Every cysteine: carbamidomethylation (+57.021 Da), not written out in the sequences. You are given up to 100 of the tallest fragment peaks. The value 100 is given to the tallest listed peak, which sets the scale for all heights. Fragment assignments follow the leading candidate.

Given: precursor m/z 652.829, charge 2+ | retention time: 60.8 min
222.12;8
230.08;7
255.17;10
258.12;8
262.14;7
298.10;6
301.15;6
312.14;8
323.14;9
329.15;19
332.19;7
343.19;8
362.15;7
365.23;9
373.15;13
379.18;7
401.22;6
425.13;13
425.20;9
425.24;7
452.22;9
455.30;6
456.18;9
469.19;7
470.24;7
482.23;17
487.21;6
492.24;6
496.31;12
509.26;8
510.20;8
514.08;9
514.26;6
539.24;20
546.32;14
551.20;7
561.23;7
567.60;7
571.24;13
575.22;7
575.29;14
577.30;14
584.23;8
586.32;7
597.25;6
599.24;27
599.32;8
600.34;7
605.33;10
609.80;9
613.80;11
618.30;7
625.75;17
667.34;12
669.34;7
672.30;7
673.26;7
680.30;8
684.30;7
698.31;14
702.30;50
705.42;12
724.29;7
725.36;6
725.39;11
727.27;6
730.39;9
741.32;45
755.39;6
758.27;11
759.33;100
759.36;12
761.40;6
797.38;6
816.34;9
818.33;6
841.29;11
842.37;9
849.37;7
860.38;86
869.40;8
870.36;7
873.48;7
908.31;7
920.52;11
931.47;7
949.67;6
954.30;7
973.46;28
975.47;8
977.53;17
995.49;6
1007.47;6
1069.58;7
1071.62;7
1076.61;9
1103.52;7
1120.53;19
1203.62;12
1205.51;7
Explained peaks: 262.14: y2, 425.20: y3, 482.23: y4, 539.24: y5, 702.30: y6, 759.33: y7, 860.38: y8, 973.46: y9, 1120.53: y10, 332.19: b3, 546.32: b5, 684.30: y6-H2O, 741.32: y7-H2O, 842.37: y8-H2O, 1103.52: y10-NH3
Peptide candidates:
1) ALFLTGYGGYDK [99%]
Mods: none
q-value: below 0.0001
Measured neutral mass: 1303.643 Da

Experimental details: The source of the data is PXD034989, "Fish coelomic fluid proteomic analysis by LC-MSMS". Proteins were digested with trypsin. For these measurements the instrument was timsTOF Pro.